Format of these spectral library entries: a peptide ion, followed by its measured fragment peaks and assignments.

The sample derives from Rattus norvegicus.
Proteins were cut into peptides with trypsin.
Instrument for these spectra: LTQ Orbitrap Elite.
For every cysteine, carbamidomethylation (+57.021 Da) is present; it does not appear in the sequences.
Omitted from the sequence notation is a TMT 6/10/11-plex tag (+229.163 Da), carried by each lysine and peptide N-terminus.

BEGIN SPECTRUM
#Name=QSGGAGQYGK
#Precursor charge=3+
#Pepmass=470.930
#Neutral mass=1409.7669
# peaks
m/z 101.071, i 10, label imm Q
m/z 102.055, i 9
m/z 102.159, i 5
m/z 110.071, i 22
m/z 136.076, i 43, label imm Y
m/z 158.093, i 5
m/z 173.150, i 10
m/z 175.119, i 19
m/z 176.160, i 21
m/z 186.087, i 6, label internal GGA
m/z 188.160, i 6
m/z 213.135, i 7
m/z 230.170, i 66, label whole tag
m/z 247.108, i 7
m/z 248.181, i 10
m/z 263.139, i 7
m/z 273.213, i 8
m/z 288.203, i 12
m/z 301.243, i 16
m/z 343.256, i 5
m/z 358.230, i 7, label b1
m/z 362.208, i 6
m/z 376.276, i 38, label y1
m/z 390.200, i 18
m/z 404.698, i 6
m/z 425.264, i 8
m/z 429.089, i 15
m/z 431.246, i 14
m/z 433.297, i 56, label y2
m/z 437.792, i 100
m/z 438.773, i 63
m/z 439.242, i 20
m/z 439.754, i 14
m/z 444.305, i 47
m/z 444.599, i 30
m/z 447.315, i 11
m/z 463.310, i 8
m/z 491.307, i 7
m/z 502.286, i 9, label b3
m/z 512.294, i 12
m/z 525.272, i 8
m/z 531.312, i 7, label a4
m/z 553.263, i 20
m/z 559.303, i 29, label b4
m/z 583.335, i 10
m/z 585.363, i 7
m/z 596.360, i 16, label y3
m/z 630.344, i 13, label b5
m/z 654.318, i 6
m/z 666.376, i 6
m/z 682.307, i 22
m/z 683.319, i 6
m/z 687.369, i 7, label b6
m/z 716.460, i 7
m/z 717.448, i 12
m/z 765.357, i 5
m/z 766.478, i 5
m/z 767.481, i 6
m/z 780.455, i 6
m/z 781.451, i 8, label y5
m/z 786.512, i 5
m/z 787.434, i 5, label a7
m/z 815.432, i 9, label b7
m/z 1269.031, i 5
END SPECTRUM
Reliability: very strong

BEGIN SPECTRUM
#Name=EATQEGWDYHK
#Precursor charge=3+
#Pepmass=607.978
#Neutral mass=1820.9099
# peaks
m/z 101.071, i 9, label imm Q
m/z 102.055, i 9, label imm E
m/z 110.071, i 41, label imm H
m/z 120.081, i 16
m/z 136.076, i 31, label imm Y
m/z 159.092, i 49, label imm W
m/z 175.119, i 6
m/z 176.160, i 9
m/z 188.160, i 6
m/z 230.170, i 100, label whole tag
m/z 244.108, i 5, label internal GW
m/z 248.181, i 15
m/z 257.171, i 40, label y2^2
m/z 287.192, i 6
m/z 301.129, i 6, label internal YH
m/z 303.223, i 8
m/z 331.218, i 30, label a1
m/z 338.703, i 10, label y3^2
m/z 343.255, i 10
m/z 349.243, i 5
m/z 359.213, i 14, label b1
m/z 376.276, i 84, label y1
m/z 396.215, i 5, label y4^2
m/z 414.292, i 6
m/z 430.250, i 14, label b2
m/z 442.322, i 11
m/z 444.532, i 20
m/z 447.312, i 13
m/z 463.308, i 14
m/z 464.283, i 7
m/z 466.288, i 6
m/z 494.281, i 30
m/z 513.287, i 7, label b3-18
m/z 513.335, i 41, label y2
m/z 530.352, i 8
m/z 531.298, i 21, label b3
m/z 542.350, i 10
m/z 548.325, i 7
m/z 554.297, i 5
m/z 560.361, i 7
m/z 575.328, i 10
m/z 575.829, i 90
m/z 579.370, i 10
m/z 592.350, i 11
m/z 593.314, i 6
m/z 599.392, i 6
m/z 621.308, i 9
m/z 631.361, i 7, label a4
m/z 659.356, i 23, label b4
m/z 673.446, i 7
m/z 676.399, i 18, label y3
m/z 771.448, i 7
m/z 772.462, i 8
m/z 788.399, i 19, label b5
m/z 791.424, i 18, label y4
m/z 845.420, i 26, label b6
m/z 884.577, i 17
m/z 992.524, i 9
m/z 995.533, i 10
m/z 1056.671, i 6
m/z 1057.668, i 10
m/z 1059.534, i 6
m/z 1060.552, i 6
m/z 1146.527, i 18, label b8
END SPECTRUM
Reliability: very strong

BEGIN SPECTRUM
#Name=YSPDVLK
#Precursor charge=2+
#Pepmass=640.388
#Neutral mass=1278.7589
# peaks
m/z 110.071, i 18
m/z 136.076, i 4, label imm Y
m/z 158.092, i 4
m/z 159.092, i 8
m/z 173.150, i 6
m/z 175.119, i 16
m/z 175.156, i 5
m/z 176.159, i 6
m/z 186.153, i 5
m/z 188.160, i 7
m/z 229.166, i 4
m/z 230.170, i 100, label whole tag
m/z 248.181, i 6
m/z 300.118, i 3, label internal SPD
m/z 301.207, i 3
m/z 301.244, i 8
m/z 312.156, i 4, label internal PDV
m/z 329.239, i 9
m/z 330.234, i 3
m/z 343.255, i 4
m/z 358.228, i 9
m/z 361.210, i 3
m/z 365.239, i 11, label a1
m/z 376.276, i 33, label y1
m/z 393.233, i 19, label b1
m/z 433.297, i 8
m/z 442.324, i 4
m/z 444.615, i 3
m/z 447.273, i 3
m/z 452.270, i 5, label a2
m/z 463.309, i 4
m/z 480.266, i 14, label b2
m/z 489.360, i 13, label y2
m/z 505.251, i 16
m/z 542.351, i 4
m/z 571.365, i 3
m/z 573.336, i 3
m/z 575.339, i 4
m/z 588.428, i 14, label y3
m/z 607.880, i 11
m/z 608.372, i 19
m/z 631.376, i 3, label parent-18^2
m/z 643.397, i 6
m/z 659.392, i 4
m/z 692.344, i 18, label b4
m/z 703.457, i 3, label y4
m/z 756.481, i 4
m/z 773.425, i 6
m/z 791.416, i 7, label b5
m/z 800.508, i 20, label y5
m/z 830.448, i 3
m/z 880.511, i 4
m/z 887.538, i 12, label y6
m/z 904.499, i 5, label b6
m/z 922.515, i 3
m/z 949.436, i 4
m/z 950.517, i 4
m/z 1050.604, i 4
m/z 1060.629, i 3
m/z 1106.633, i 3
m/z 1120.629, i 3
m/z 1121.643, i 15
m/z 1122.645, i 19
m/z 1123.643, i 20
END SPECTRUM
Reliability: very strong

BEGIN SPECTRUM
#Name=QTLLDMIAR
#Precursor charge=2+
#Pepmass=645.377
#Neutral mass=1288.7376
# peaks
m/z 104.053, i 29, label imm M
m/z 110.071, i 7
m/z 112.087, i 9, label imm R-17
m/z 116.071, i 10
m/z 120.081, i 24
m/z 136.076, i 10
m/z 143.118, i 6
m/z 158.092, i 13, label y1-17
m/z 171.113, i 11
m/z 173.150, i 8
m/z 175.119, i 81, label y1
m/z 227.103, i 6
m/z 229.129, i 21, label y2-17
m/z 229.168, i 6
m/z 230.170, i 100, label whole tag
m/z 231.117, i 6
m/z 246.157, i 9, label y2
m/z 248.181, i 6
m/z 257.132, i 8
m/z 284.123, i 13
m/z 301.244, i 41
m/z 302.153, i 39
m/z 328.199, i 8
m/z 329.239, i 26
m/z 330.236, i 8, label a1
m/z 343.256, i 6
m/z 358.228, i 16, label b1
m/z 376.276, i 25
m/z 387.173, i 6
m/z 389.210, i 9
m/z 401.224, i 7
m/z 415.163, i 13
m/z 429.092, i 10
m/z 435.274, i 6
m/z 445.754, i 6
m/z 459.276, i 12, label b2
m/z 475.348, i 8
m/z 490.281, i 35, label y4
m/z 537.318, i 8
m/z 566.819, i 7
m/z 572.366, i 11, label b3
m/z 612.357, i 14
m/z 637.373, i 6
m/z 639.411, i 10
m/z 647.436, i 7
m/z 675.322, i 7
m/z 679.395, i 22
m/z 680.407, i 6
m/z 685.457, i 6, label b4
m/z 718.399, i 6, label y6
m/z 743.406, i 8
m/z 800.472, i 38, label b5
m/z 801.486, i 11
m/z 831.490, i 6, label y7
m/z 856.494, i 10
m/z 931.527, i 10, label b6
m/z 932.537, i 22, label y8
m/z 962.513, i 41
m/z 1131.644, i 15
m/z 1132.644, i 26
m/z 1133.624, i 22
m/z 1134.626, i 24
m/z 1135.653, i 32
m/z 1136.634, i 18
END SPECTRUM
Reliability: very strong

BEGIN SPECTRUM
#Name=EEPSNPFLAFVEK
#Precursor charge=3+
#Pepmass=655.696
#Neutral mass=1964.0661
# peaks
m/z 102.102, i 29
m/z 102.155, i 14
m/z 114.975, i 15
m/z 120.081, i 17, label imm F
m/z 217.133, i 24
m/z 219.149, i 16
m/z 230.170, i 16, label whole tag
m/z 330.754, i 16
m/z 376.276, i 46, label y1
m/z 429.089, i 47
m/z 488.256, i 33, label b2
m/z 505.318, i 46, label y2
m/z 516.799, i 19
m/z 604.390, i 24, label y3
m/z 751.464, i 25, label y4
m/z 786.385, i 100, label b5
m/z 1355.267, i 23
m/z 1401.403, i 21
m/z 1533.261, i 22
m/z 1609.036, i 23
m/z 1749.743, i 26
m/z 1842.142, i 22
END SPECTRUM
Reliability: very strong

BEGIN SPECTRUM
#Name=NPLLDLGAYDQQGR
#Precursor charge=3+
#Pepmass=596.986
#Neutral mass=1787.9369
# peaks
m/z 101.071, i 8, label imm Q
m/z 102.055, i 16
m/z 104.053, i 9
m/z 110.071, i 22
m/z 120.081, i 30
m/z 136.076, i 37, label imm Y
m/z 143.118, i 13
m/z 175.119, i 15, label y1
m/z 201.124, i 11
m/z 229.118, i 9
m/z 230.170, i 55, label whole tag
m/z 232.141, i 10, label y2
m/z 248.182, i 8
m/z 263.682, i 12
m/z 277.680, i 8
m/z 295.682, i 9
m/z 324.192, i 14
m/z 331.220, i 11
m/z 344.213, i 69, label b1
m/z 376.276, i 46
m/z 429.091, i 13
m/z 441.268, i 12, label b2
m/z 442.326, i 12
m/z 444.305, i 11
m/z 475.348, i 13
m/z 477.328, i 8
m/z 487.308, i 15
m/z 488.257, i 26, label y4
m/z 489.363, i 9
m/z 499.348, i 8
m/z 527.338, i 16
m/z 545.349, i 64
m/z 554.350, i 38, label b3
m/z 562.382, i 13
m/z 572.817, i 8
m/z 590.354, i 21
m/z 603.284, i 28, label y5
m/z 617.421, i 14
m/z 640.420, i 18
m/z 646.331, i 12
m/z 646.380, i 10
m/z 647.375, i 100
m/z 658.433, i 86
m/z 662.413, i 8
m/z 667.440, i 12, label b4
m/z 668.428, i 9
m/z 734.469, i 10
m/z 739.465, i 13
m/z 757.502, i 23
m/z 760.470, i 11
m/z 766.347, i 24, label y6
m/z 782.461, i 69, label b5
m/z 783.475, i 11
m/z 810.504, i 8
m/z 811.506, i 8
m/z 816.444, i 10
m/z 817.495, i 9
m/z 837.398, i 10
m/z 872.530, i 29
m/z 894.407, i 39, label y8
m/z 939.550, i 11
m/z 973.594, i 8
m/z 1012.605, i 9
m/z 1030.620, i 19
END SPECTRUM
Reliability: very strong